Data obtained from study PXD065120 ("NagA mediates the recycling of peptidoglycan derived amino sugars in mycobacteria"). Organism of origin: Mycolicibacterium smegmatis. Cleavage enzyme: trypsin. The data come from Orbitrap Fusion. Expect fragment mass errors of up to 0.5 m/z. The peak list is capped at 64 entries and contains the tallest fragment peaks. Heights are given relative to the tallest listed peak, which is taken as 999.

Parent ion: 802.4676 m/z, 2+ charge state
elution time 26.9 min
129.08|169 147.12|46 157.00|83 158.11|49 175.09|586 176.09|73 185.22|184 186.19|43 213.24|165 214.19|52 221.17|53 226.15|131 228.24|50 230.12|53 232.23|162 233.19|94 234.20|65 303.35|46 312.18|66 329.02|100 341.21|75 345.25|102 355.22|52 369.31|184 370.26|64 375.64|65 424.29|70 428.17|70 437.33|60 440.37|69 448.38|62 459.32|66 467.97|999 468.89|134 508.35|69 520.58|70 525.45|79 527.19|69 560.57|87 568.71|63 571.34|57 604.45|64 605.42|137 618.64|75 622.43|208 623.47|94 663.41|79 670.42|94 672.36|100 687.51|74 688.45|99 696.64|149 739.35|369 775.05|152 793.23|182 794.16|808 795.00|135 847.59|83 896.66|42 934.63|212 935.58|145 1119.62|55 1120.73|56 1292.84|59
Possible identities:
1. LVVGVSDSPKPPPRR [99%]
Modified residues: none
Chemical formula: C71H122N22O20
Precursor mass error: +0.0 ppm
Matched intensity: 51%
Bond coverage: 8 of 14
Protein's organism: Mycolicibacterium smegmatis
Observed mass: 1602.921 Da
Order not fixed by the main ion series: L1-V2, V5-D7, P9-K10, P13-R14
Assignments: y1 at 175.09; a2 at 185.22; b2 at 213.24; b3 at 312.18; a4 at 341.21; b4 at 369.31; b4+i at 370.26; y7^2 at 424.29; y3 at 428.17; a5 at 440.37; y8^2 at 467.97; y4-NH3 at 508.35; y5-H2O at 604.45; y5-NH3 at 605.42; y5 at 622.43; y5+i at 623.47; b7 at 670.42; y13^2 at 696.64; b8-H2O at 739.35; y7 at 847.59; y8 at 934.63; y8+i at 935.58; y10-NH3 at 1119.62; y12 at 1292.84